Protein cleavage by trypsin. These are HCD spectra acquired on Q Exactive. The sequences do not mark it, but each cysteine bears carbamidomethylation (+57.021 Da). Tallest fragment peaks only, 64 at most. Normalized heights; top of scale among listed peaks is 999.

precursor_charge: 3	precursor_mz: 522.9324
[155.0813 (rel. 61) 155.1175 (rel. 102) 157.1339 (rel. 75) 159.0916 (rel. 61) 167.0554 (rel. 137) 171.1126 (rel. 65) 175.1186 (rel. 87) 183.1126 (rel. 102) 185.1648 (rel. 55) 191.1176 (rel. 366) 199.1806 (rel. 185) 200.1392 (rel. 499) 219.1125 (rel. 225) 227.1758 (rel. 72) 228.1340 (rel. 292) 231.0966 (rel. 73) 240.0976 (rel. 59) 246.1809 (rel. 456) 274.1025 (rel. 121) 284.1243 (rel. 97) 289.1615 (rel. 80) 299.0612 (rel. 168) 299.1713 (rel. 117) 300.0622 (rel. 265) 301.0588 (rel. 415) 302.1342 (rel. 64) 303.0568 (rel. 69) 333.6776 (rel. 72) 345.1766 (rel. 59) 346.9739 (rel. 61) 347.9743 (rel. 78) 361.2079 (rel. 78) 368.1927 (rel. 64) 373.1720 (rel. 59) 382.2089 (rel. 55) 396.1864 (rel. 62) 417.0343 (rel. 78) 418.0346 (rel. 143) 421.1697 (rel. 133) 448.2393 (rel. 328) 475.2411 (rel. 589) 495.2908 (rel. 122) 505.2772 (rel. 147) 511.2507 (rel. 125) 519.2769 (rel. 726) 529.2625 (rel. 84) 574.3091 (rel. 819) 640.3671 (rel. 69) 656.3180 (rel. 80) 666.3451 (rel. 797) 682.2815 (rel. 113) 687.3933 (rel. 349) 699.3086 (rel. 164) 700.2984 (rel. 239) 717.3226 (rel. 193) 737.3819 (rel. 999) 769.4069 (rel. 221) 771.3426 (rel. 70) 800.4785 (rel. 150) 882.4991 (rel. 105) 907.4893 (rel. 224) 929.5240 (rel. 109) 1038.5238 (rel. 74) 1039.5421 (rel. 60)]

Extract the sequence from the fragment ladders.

Neutral precursor mass: 1565.775 Da, from m/z 522.9324 at charge 3+.

The y ions, taken from the C-terminus, build up from water plus a proton (19.018):
y2 246.1809: +227.1631 = a gap (could be K + V, in either order)
y3 361.2079: +115.0270 = D
y4 448.2393: +87.0314 = S
y5 519.2769: +71.0376 = A
y6 666.3451: +147.0682 = F
y7 737.3819: +71.0368 = A
y9 907.4893: +170.1074 = a gap (could be A + V, or G + L/I, in either order)
y10 1038.5238: +131.0345 = M
From: last y ion; to: whole peptide (MH+); difference: 528.26 = a gap of unknown composition

From a start of one proton (1.007), the b ions read from the N-terminal end:
b2 228.1340: +227.1267 = a gap (could be A + R, or L/I + N, or Q + V, in either order)
b3 299.1713: +71.0373 = A
b5 529.2625: +230.0912 = a gap (could be E + T, or M + V, in either order)
b7 717.3226: +188.0601 = a gap (could be G + M, or S + T, in either order)

From b 717.3226, y 907.4893 and the neutral mass: 57.02 = G
From b 717.3226, y 737.3819 and the neutral mass: 113.09 = L/I

Putting the steps together: [227.1267]A[230.0912]MGLAFASD[227.1631]. This is not a full sequence. Read L as L or I.

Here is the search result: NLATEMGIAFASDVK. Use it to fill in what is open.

NL accounts for the 227.1267 gap (calc. 227.127).
TE accounts for the 230.0912 gap (calc. 230.090).
VK accounts for the 227.1631 gap (calc. 227.163).
Total: 1565.776 Da calculated, 1565.775 Da from the precursor.

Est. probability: 99%
Peak identities: y2 (246.18), y3 (361.21), y4 (448.24), y5 (519.28), y6 (666.35), y6++ (333.68), y7 (737.38), y9 (907.49), y10 (1038.52), b2 (228.13), b3 (299.17), b5 (529.26), b7 (717.32), b4-H2O (382.21), b5-H2O (511.25), b7-H2O (699.31), b7-NH3 (700.30), a2 (200.14), internal GI (171.11), internal AF-CO (191.12), internal AF (219.11), internal TE (231.10), internal ASD (274.10), internal ATE-H2O (284.12), internal ATE (302.13), internal ASDV (373.17), internal FASD (421.17)
Likely interfering peptide: LIEQGVELIVWNR (3+), giving y1 (175.12), b2 (227.18), y2 (289.16), y3 (475.24), y4 (574.31), b6 (640.37), y5 (687.39), b7 (769.41), y6 (800.48), y7 (929.52)